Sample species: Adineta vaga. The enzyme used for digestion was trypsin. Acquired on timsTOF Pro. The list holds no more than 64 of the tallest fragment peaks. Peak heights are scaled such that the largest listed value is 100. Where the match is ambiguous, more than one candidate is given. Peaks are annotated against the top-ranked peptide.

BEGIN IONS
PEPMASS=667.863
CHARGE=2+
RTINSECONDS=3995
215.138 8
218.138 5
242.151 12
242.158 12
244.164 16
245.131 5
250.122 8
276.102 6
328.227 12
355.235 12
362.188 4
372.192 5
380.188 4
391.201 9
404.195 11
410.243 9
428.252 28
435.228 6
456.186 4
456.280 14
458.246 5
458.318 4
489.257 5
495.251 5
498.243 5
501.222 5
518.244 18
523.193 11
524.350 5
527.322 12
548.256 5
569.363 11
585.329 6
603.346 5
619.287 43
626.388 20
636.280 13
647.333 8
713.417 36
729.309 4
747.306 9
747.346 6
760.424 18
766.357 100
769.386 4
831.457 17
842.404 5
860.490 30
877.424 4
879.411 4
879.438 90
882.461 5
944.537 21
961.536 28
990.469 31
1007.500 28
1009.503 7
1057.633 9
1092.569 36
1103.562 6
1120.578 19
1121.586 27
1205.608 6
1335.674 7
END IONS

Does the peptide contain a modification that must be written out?
Yes, the following: carbamidomethylation on C9.

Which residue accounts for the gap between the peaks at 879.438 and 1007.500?
The step is 128.062; glutamine (Q) has residue mass 128.059 and matches it.

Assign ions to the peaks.
244.164 -> y2 +PK, 404.195 -> y3 +C(+57.02), 518.244 -> y4 +N, 619.287 -> y5 +T, 766.357 -> y6 +F, 879.438 -> y7 +I, 1007.500 -> y8 +Q, 1120.578 -> y9 +L, 215.138 -> b2 +TL, 328.227 -> b3 +L, 456.280 -> b4 +Q, 569.363 -> b5 +I, 990.469 -> y8-NH3, 495.251 -> y8-H2O^2, 1103.562 -> y9-NH3, 242.151 -> int(LQ), 355.235 -> int(LLQ), 523.193 -> int(FTNC(+57.02)), 1121.586 -> y9 iso1

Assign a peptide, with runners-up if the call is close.
TLLQIFTNC(+57.02)PK
ID confidence: firm
Apparently also in the isolation window: IMMTFSVVPSPK (2+), giving 245.131 -> b2, 428.252 -> y4, 626.388 -> y6, 713.417 -> y7, 860.490 -> y8, 961.536 -> y9, 1092.569 -> y10